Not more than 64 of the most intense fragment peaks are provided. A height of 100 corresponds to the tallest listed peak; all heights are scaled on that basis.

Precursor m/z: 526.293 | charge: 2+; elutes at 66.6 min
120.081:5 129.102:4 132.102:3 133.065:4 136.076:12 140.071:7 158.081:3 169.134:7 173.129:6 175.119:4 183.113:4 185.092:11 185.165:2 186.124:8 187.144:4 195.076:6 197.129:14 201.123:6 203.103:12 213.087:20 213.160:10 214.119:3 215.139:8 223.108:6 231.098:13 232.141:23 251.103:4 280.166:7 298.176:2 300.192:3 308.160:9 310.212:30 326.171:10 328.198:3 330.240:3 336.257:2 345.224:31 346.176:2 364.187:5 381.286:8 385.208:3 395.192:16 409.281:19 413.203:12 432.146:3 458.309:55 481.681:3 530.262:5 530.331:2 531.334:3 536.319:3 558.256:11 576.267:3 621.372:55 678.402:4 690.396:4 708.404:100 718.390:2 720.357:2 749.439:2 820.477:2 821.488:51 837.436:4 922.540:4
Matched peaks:
136.076,Y immonium
173.129,internal LS-CO
175.119,y1
183.113,internal LS-H2O
187.144,internal TL-CO
197.129,internal TL-H2O
201.123,internal LS
203.103,a2
213.087,b2-H2O
215.139,internal TL
223.108,internal SY-CO
231.098,b2
232.141,y2
251.103,internal SY
326.171,b3-H2O
328.198,y3-NH3
345.224,y3
346.176,internal LSY-H2O
364.187,internal LSY
413.203,b4-H2O
458.309,y4
576.267,b5-H2O
621.372,y5
690.396,y6-H2O
708.404,y6
821.488,y7
922.540,y8
Best match: ETLSYLLGR - very strong
Modified residues: none | Calculated monoisotopic mass: 1050.5710 Da | Backbone bonds with an ion: 8 of 8 | Protein: Arginase-1 (ARG1, P05089) | Protein positions: 214-222

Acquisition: Sample species: Homo sapiens. Conditions of this sample: extract: HLA-I bound peptides (immunoprecipitation). The analysis was done without digesting the sample with a protease. Recorded with HCD fragmentation (instrument: Orbitrap Fusion Lumos).